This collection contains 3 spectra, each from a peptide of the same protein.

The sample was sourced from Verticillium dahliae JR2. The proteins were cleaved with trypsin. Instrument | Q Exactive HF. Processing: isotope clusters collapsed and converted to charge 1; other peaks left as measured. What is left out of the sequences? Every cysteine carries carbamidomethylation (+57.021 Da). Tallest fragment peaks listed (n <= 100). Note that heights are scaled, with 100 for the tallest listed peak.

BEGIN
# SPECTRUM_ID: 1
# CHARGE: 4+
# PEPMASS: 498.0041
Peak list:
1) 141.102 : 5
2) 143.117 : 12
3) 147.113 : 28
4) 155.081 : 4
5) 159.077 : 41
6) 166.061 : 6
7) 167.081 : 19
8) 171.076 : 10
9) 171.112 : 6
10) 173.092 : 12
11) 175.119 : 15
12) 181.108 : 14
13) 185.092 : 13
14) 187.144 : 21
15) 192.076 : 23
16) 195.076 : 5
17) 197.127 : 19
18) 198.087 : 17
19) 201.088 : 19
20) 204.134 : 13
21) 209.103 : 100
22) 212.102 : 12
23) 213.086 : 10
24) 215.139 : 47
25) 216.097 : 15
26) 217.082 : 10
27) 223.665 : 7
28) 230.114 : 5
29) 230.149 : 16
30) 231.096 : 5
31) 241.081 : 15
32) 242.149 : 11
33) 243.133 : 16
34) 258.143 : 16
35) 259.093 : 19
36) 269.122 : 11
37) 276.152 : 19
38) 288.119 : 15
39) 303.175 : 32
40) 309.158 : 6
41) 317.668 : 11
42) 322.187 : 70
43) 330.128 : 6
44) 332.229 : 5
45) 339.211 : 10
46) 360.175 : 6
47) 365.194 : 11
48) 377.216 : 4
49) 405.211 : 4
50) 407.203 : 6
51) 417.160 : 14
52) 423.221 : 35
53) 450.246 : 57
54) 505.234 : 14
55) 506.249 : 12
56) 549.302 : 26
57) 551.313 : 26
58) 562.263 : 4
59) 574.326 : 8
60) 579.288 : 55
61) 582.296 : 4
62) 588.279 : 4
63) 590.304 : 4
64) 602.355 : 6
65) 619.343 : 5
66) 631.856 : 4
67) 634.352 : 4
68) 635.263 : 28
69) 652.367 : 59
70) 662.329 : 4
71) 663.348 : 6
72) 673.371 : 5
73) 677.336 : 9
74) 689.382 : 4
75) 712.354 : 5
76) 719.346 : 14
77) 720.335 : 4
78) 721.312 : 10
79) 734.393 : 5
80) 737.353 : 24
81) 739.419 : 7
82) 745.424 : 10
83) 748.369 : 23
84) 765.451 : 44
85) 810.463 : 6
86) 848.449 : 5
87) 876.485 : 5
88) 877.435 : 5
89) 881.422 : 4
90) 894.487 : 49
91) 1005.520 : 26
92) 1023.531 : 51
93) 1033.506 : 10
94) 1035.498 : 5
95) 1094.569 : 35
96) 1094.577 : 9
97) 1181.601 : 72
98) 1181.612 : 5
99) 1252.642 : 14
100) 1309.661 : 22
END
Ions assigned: y1 (147.113), int(TG) (159.077), int(AE-CO) (173.092), a2 (181.108), int(IT-CO) (187.144), int(IT-H2O) (197.127), int(GAS-H2O) (198.087), int(AE) (201.088), b2 (209.103), int(TGA-H2O) (212.102), int(ET-H2O) (213.086), int(IT) (215.139), int(GAS) (216.097), int(TGA) (230.114), int(TK) (230.149), int(ET) (231.096), int(EE-H2O) (241.081), int(LQ) (242.149), int(EI) (243.133), y2-H2O (258.143), int(EE) (259.093), y2 (276.152), int(ETG) (288.119), b3 (322.187), int(AEE) (330.128), b7-H2O++ (360.175), int(TKF) (377.216), y3-H2O (405.211), int(SAEE) (417.160), y3 (423.221), b4 (450.246), y4 (551.313), b5-NH3 (562.263), b5 (579.288), y10-H2O++ (582.296), y5-H2O (634.352), y5 (652.367), b6-H2O (662.329), b7-H2O (719.346), b7-NH3 (720.335), b7 (737.353), y6 (765.451), y7-H2O (876.485), y7 (894.487), y8-H2O (1005.520), y8 (1023.531), y9 (1094.569), y10 (1181.601), y11 (1252.642), y12 (1309.661)
Best hit: AHLQETGASAEEITKFEK (prob. 0.99)

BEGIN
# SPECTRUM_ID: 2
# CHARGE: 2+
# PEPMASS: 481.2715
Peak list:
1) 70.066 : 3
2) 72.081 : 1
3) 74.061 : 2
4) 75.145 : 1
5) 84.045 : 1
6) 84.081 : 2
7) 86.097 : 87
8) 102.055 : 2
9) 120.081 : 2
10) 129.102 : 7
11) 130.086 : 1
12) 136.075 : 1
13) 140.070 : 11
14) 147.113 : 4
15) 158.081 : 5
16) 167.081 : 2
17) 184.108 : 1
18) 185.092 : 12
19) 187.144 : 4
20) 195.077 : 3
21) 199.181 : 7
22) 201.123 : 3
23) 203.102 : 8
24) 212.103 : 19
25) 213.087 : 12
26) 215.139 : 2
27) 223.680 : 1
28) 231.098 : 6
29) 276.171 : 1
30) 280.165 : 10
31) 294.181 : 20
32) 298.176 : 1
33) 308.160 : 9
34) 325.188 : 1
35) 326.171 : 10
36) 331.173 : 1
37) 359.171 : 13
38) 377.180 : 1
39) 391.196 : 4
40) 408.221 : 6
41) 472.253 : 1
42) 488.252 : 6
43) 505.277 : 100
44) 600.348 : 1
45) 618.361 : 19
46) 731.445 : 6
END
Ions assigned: immonium P (70.066), immonium T (74.061), immonium E-H2O (84.045), immonium K-NH3 (84.081), immonium L/I (86.097), a1 (102.055), immonium F (120.081), y1-H2O (129.102), y1-NH3 (130.086), y1 (147.113), int(PN-CO) (184.108), int(TL-CO) (187.144), a2 (203.102), int(PN) (212.103), b2-H2O (213.087), int(TL) (215.139), b2 (231.098), y2-H2O (276.171), y2 (294.181), int(LPN) (325.188), b3-H2O (326.171), int(PNF) (359.171), y3-NH3 (391.196), y3 (408.221), int(LPNF) (472.253), y4-NH3 (488.252), y4 (505.277), y5 (618.361), y6 (731.445)
Best hit: ETLLPNFK (prob. 0.99)

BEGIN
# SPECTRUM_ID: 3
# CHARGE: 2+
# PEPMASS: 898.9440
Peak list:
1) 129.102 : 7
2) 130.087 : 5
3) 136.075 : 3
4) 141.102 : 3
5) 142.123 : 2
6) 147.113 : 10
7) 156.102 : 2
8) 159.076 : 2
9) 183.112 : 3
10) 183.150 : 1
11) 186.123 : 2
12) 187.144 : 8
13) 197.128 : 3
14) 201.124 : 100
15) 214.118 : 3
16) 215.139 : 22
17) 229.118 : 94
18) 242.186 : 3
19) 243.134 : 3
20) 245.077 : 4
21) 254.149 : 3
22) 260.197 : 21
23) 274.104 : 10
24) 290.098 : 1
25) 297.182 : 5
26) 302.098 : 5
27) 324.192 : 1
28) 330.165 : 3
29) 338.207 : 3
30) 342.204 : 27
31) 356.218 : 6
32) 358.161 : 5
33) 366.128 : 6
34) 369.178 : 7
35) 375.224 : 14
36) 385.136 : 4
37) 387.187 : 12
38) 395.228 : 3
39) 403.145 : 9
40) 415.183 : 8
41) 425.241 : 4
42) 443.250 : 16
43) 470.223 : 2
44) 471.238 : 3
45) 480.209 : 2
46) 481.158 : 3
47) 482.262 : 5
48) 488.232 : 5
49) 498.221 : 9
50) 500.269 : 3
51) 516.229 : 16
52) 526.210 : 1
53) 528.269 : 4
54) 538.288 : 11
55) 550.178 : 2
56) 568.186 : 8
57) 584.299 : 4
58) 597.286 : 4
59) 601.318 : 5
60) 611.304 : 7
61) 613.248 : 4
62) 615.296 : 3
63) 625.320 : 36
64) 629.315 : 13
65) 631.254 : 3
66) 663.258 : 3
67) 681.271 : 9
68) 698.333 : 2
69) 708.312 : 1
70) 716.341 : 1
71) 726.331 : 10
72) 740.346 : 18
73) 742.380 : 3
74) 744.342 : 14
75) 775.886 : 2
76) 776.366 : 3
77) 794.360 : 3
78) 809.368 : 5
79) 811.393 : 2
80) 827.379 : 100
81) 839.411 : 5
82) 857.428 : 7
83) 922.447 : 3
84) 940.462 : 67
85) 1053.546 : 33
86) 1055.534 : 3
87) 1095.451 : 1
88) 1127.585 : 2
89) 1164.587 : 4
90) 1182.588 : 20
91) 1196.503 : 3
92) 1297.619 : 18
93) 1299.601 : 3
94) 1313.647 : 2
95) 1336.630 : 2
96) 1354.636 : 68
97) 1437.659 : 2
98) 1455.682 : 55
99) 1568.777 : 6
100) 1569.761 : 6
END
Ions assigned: y1-H2O (129.102), y1-NH3 (130.087), immonium Y (136.075), y1 (147.113), int(TG) (159.076), int(LT-CO) (187.144), int(LT-H2O) (197.128), a2 (201.124), int(LT) (215.139), b2 (229.118), y2-H2O (242.186), int(EL) (243.134), int(DE) (245.077), y2 (260.197), int(TGD) (274.104), int(SDS) (290.098), int(GDE) (302.098), b3-H2O (324.192), int(ELI-H2O) (338.207), b3 (342.204), int(ELI) (356.218), int(DEL) (358.161), int(DSY) (366.128), y3 (375.224), int(LTGD) (387.187), int(TGDE) (403.145), int(GDEL) (415.183), b4-H2O (425.241), b4 (443.250), int(DSYD) (481.158), b5-H2O (482.262), b5 (500.269), y4 (538.288), b6-H2O (597.286), b6 (615.296), y5 (625.320), b7-H2O (726.331), y6 (740.346), b7 (744.342), y14-H2O++ (775.886), y7-H2O (809.368), y7 (827.379), b8-H2O (839.411), b8 (857.428), y8-H2O (922.447), y8 (940.462), y9 (1053.546), y10-H2O (1164.587), y10 (1182.588), y11 (1297.619), y12-H2O (1336.630), y12 (1354.636), y13 (1455.682), y14 (1568.777)
Best hit: DILTGDELISDSYDLK (prob. 0.99)

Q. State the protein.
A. Translationally-controlled tumor protein homolog (BJF96_g3168, A0A2J8C9B1).

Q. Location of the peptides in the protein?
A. DILTGDELISDSYDLK (6-21), AHLQETGASAEEITKFEK (96-113), ETLLPNFK (121-128).

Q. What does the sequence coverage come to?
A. 25% (42 of 170 residues).